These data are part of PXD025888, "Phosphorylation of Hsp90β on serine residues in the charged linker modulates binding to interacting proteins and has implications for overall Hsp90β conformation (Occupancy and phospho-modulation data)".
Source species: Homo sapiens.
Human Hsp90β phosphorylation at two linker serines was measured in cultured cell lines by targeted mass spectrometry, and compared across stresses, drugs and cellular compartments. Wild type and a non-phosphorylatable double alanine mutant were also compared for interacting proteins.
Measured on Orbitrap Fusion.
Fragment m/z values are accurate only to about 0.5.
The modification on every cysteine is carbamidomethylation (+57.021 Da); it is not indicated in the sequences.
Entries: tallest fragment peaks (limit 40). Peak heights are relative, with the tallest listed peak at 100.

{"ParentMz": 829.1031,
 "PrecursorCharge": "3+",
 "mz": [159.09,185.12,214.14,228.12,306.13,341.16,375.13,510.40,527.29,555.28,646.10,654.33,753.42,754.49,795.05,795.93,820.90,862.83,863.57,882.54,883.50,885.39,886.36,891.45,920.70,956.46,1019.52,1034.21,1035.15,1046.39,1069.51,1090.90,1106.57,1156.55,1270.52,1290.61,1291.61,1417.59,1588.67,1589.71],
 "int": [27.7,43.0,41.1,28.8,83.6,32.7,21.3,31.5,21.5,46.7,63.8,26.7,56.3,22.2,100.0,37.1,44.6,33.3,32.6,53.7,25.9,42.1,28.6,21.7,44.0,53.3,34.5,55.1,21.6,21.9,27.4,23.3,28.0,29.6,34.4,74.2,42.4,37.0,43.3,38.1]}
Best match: TGFINLDK[Label:13C(6)15N(2)]PSNPSSHEVVAWIR[Label:13C(6)15N(4)]
Estimated confidence: 0.99
Lower-ranked matches: nothing close
Calculated monoisotopic mass: 2484.2880 Da | Explained intensity: 63% | Cleavages seen: 13 of 21 | Source protein: H/ACA ribonucleoprotein complex subunit DKC1 (DKC1, O60832) | Protein positions: 89-110 | Stretches of unproven order: T1-F3, N5-L6, P9-N11, P12-S13, A19-I21
Annotated peaks:
159.09,W immonium
185.12,y(1)+
306.13,b(3)+
510.40,y(8)++
555.28,y(4)+
646.10,y(11)++
654.33,y(5)+
753.42,y(6)+
754.49,y(6)+ isotope
795.05,y(14)++
862.83,y(15)++
882.54,y(7)+
883.50,y(7)+ isotope
920.70,y(16)++
1019.52,y(8)+
1034.21,y(18)++
1090.90,y(19)++
1106.57,y(9)+
1290.61,y(11)+
1291.61,y(11)+ isotope
1588.67,y(14)+
1589.71,y(14)+ isotope